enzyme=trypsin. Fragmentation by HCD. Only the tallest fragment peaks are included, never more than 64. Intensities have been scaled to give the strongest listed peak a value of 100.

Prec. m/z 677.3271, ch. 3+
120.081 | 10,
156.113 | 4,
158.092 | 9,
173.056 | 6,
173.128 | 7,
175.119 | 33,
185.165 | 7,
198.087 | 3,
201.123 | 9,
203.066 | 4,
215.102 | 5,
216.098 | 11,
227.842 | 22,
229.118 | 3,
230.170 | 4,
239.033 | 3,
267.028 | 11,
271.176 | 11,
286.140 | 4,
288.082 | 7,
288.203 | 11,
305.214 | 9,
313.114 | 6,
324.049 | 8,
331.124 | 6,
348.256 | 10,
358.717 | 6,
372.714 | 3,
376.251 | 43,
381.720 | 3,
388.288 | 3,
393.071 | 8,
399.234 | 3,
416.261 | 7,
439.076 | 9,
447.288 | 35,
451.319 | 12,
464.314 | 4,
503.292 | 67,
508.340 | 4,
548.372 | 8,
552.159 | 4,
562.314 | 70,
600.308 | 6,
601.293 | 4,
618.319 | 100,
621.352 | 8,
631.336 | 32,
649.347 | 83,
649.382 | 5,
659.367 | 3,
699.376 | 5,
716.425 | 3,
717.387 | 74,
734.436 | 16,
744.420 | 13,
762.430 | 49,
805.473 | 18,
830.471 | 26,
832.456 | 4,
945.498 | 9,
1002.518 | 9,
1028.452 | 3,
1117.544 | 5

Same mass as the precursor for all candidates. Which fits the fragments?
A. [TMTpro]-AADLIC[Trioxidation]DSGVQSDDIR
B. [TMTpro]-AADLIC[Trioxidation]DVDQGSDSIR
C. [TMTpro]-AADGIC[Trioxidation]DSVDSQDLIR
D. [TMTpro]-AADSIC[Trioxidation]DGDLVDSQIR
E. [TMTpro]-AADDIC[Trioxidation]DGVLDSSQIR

D, i.e. [TMTpro]-AADSIC[Trioxidation]DGDLVDSQIR.

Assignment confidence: probable, 90%
Annotation:
158.092 → y1-NH3
173.056 → internal-DG
173.128 → internal-SI-CO
175.119 → y1
198.087 → internal-SQ-H2O
201.123 → internal-SI
203.066 → internal-DS
215.102 → internal-VD
216.098 → internal-SQ
229.118 → internal-DL
239.033 → internal-C[Trioxidation]D-CO
267.028 → internal-C[Trioxidation]D
271.176 → y2-NH3
286.140 → internal-GDL
288.082 → internal-DGD
288.203 → y2
305.214 → intact tag
313.114 → internal-DSQ-H2O
324.049 → internal-C[Trioxidation]DG
331.124 → internal-DSQ
348.256 → a1
376.251 → b1
399.234 → y3-NH3
416.261 → y3
439.076 → internal-C[Trioxidation]DGD
447.288 → b2
503.292 → y4
562.314 → b3
600.308 → y5-H2O
601.293 → y5-NH3
618.319 → y5
621.352 → a4
631.336 → b4-H2O
649.347 → b4
699.376 → y6-H2O
717.387 → y6
734.436 → a5
744.420 → b5-H2O
762.430 → b5
830.471 → y7
945.498 → y8
1002.518 → y9
1028.452 → b7
1117.544 → y10